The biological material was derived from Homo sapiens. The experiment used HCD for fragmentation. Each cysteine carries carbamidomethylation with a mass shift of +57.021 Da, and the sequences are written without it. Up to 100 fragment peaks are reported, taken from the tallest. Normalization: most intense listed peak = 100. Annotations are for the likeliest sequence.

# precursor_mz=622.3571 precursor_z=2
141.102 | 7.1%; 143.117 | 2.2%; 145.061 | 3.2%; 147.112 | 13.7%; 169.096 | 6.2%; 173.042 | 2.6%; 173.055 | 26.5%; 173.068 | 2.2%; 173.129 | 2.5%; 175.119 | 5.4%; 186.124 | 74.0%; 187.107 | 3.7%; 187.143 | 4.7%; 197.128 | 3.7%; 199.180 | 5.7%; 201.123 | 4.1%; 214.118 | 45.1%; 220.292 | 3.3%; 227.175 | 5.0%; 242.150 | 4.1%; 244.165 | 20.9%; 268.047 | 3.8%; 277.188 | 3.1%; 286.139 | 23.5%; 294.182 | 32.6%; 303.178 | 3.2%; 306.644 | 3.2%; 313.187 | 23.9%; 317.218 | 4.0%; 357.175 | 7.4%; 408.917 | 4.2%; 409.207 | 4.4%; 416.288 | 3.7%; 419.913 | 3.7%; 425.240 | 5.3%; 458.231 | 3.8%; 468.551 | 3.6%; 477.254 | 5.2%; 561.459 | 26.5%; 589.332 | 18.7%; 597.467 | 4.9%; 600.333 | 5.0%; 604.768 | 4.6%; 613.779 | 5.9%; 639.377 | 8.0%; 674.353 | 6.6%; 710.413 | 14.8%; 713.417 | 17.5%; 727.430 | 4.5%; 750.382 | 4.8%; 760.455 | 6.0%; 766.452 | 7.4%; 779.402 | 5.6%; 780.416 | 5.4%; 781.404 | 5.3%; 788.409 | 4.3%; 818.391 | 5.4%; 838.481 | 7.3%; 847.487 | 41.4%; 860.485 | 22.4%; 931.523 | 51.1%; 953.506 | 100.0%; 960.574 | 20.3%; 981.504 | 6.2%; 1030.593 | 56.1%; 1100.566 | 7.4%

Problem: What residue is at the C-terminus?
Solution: Lysine (K)

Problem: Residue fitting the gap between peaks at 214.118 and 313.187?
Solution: Observed difference: 99.069. Matching residue: valine (V). Residue mass: 99.068.

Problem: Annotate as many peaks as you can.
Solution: 147.112 -> y1, 244.165 -> y2, 600.333 -> y5, 713.417 -> y6, 860.485 -> y7, 931.523 -> y8, 1030.593 -> y9, 214.118 -> b2, 313.187 -> b3, 186.124 -> a2, 357.175 -> LNE internal

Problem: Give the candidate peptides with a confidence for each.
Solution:
1. NVVAFLNELPK (firm, 99%)

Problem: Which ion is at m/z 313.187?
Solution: Identity of m/z 313.187: b3 - the first 3 residues (NVV), charge 1+.